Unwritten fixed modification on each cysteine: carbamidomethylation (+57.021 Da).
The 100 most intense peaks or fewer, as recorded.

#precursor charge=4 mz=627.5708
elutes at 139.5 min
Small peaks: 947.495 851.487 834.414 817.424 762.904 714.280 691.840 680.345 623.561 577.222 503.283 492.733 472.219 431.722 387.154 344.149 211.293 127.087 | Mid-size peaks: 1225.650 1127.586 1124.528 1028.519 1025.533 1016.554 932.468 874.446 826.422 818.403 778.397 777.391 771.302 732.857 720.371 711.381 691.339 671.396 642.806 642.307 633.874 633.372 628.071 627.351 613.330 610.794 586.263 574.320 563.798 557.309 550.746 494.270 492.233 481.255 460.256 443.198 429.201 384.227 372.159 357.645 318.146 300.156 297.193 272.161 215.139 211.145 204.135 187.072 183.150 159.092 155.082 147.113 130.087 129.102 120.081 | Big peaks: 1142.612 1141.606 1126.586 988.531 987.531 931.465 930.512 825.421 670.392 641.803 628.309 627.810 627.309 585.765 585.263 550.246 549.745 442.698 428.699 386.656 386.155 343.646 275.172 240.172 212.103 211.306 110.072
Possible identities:
1. MRECHGLVDALVTSINHALDAGK, 99%
Molecular formula: C105H175N33O34S2
Bonds covered: 17 of 22
From protein: Plakophilin-3 (PKP3, Q9Y446)
Position in protein: 496-518
Species: Homo sapiens
Neutral mass: 2506.254 Da
Matched peaks:
110.072	H immonium
129.102	y1-H2O
130.087	y1-NH3
147.113	y1
187.072	DA internal
204.135	y2
275.172	y3
300.156	DAL internal
357.645	b5++
386.155	b6++
386.656	b6++ M+1
387.154	b6++ M+2
442.698	b7++
443.198	b7++ M+1
492.233	b8++
492.733	b8++ M+1
503.283	y5
549.745	b9++
550.246	b9++ M+1
550.746	b9++ M+2
563.798	y11++
574.320	y6
577.222	b4
585.263	b10++
585.765	b10++ M+1
586.263	b10++ M+2
613.330	y12++
641.803	b11++
642.307	b11++ M+1
642.806	b11++ M+2
691.339	b12++
691.840	b12++ M+1
711.381	y7
714.280	b5
732.857	b13-H2O++
762.904	y15++
771.302	b6
825.421	y8
826.422	y8 M+1
1025.533	y10
1126.586	y11
1127.586	y11 M+1
1225.650	y12

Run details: Organism of origin: Homo sapiens. Conditions of this sample: material: stimulated saliva; extract: LysC and trypsin digest; method: nano-LC C18 reversed phase, Q Exactive HF, top12 DDA HCD. The digest was prepared with trypsin. Note that fragmentation was by HCD.